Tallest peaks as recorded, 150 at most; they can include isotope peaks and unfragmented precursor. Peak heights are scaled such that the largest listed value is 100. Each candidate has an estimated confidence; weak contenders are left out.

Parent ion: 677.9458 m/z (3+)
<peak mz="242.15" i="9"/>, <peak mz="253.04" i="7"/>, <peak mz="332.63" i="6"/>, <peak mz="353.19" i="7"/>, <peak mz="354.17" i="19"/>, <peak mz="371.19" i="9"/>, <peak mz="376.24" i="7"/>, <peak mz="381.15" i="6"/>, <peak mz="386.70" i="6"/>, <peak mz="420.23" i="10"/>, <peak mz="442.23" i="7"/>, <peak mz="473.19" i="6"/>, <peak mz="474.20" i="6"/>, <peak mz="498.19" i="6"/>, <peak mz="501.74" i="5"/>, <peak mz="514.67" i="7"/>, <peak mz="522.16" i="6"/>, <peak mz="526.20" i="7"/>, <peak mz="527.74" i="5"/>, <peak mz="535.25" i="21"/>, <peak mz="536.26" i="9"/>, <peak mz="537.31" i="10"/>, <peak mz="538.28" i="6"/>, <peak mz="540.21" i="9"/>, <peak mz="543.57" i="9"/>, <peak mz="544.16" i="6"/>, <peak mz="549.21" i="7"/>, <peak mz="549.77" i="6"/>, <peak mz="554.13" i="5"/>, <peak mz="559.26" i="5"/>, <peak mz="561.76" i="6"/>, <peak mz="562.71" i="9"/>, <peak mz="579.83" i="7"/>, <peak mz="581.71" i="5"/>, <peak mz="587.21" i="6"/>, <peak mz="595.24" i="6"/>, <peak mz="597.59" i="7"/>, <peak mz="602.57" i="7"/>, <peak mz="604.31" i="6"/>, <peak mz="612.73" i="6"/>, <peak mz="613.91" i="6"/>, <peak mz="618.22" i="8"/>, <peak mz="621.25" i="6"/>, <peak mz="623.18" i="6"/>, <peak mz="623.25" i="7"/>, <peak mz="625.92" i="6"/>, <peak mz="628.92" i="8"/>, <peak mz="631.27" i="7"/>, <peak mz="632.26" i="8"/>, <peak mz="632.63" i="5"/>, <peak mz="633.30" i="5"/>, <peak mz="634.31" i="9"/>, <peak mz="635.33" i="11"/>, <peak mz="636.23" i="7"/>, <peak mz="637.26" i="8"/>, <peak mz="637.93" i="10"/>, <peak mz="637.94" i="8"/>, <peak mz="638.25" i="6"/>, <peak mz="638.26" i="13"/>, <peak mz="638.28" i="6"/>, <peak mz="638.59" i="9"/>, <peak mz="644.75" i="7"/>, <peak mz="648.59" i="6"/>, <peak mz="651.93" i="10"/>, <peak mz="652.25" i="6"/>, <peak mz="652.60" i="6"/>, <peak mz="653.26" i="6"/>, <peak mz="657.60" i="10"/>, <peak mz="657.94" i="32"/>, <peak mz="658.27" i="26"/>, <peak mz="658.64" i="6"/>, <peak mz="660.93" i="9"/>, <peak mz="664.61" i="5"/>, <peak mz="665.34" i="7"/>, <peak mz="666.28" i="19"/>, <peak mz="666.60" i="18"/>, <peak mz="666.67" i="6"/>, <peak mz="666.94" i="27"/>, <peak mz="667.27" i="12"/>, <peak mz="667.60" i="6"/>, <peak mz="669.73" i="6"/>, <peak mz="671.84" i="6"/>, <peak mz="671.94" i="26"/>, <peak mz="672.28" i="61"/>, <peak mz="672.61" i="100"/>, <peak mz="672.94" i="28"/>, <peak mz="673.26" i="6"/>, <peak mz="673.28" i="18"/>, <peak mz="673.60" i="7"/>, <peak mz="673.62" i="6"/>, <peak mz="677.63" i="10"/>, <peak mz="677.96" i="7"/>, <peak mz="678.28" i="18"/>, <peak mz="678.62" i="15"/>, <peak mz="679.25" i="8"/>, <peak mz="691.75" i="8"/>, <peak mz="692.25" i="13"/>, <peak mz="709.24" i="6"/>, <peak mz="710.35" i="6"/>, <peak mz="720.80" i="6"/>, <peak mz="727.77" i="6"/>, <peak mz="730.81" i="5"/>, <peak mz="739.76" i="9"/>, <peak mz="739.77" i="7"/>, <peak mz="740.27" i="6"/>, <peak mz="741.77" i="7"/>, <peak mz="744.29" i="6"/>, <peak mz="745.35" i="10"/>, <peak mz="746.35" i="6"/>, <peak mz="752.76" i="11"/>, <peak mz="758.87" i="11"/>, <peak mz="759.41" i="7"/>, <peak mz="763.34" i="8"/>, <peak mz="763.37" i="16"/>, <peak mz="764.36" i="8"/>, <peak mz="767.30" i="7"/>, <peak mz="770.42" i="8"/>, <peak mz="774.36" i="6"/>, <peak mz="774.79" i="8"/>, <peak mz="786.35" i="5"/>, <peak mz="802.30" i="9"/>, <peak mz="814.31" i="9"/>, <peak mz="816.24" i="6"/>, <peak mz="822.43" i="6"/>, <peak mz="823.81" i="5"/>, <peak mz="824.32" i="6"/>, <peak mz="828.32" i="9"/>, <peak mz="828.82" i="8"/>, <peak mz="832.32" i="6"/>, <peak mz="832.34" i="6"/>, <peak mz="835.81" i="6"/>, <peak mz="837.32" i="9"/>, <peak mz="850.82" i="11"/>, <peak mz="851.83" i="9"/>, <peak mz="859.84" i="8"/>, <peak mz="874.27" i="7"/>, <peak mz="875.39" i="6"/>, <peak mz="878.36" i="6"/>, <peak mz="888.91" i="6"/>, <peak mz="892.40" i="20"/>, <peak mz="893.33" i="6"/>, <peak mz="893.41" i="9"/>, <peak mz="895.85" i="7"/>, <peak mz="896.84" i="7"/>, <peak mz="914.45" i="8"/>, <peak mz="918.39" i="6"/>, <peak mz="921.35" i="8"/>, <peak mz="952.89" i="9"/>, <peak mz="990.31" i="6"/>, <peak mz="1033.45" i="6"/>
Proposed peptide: QLELAC(pam)ETQEEVDSWK with an iron(III) ion in place of three protons (+52.911 Da); the site is not settled
Est. probability: 0.90
Also possible: nothing close
Neutral mass: 2030.816 Da
Ion assignments: 420.23: y3, 535.25: y4, 634.31: y5, 763.37: y6, 892.40: y7, 774.79: y12(2+), 895.85: y14(2+), 242.15: b2, 371.19: b3, 745.35: y6-H2O, 746.35: y6-NH3, 875.39: y7-NH3, 501.74: y8-H2O(2+), 353.19: b3-H2O, 354.17: b3-NH3, 537.31: b5-H2O, 538.28: b5-NH3, 671.94: precursor-H2O(3+), 672.28: precursor-NH3(3+), 473.19: internal EEVD, 536.26: y4 isotope, 672.61: precursor-NH3(3+) isotope, 672.94: precursor-NH3(3+) 2nd isotope, 673.28: precursor-NH3(3+) 3rd isotope, 764.36: y6 isotope, 893.41: y7 isotope

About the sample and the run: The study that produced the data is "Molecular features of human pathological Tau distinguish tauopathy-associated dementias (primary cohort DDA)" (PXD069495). Sampled organism(s): Homo sapiens. The proteins underwent trypsin digestion. The measurements were made on timsTOF Pro.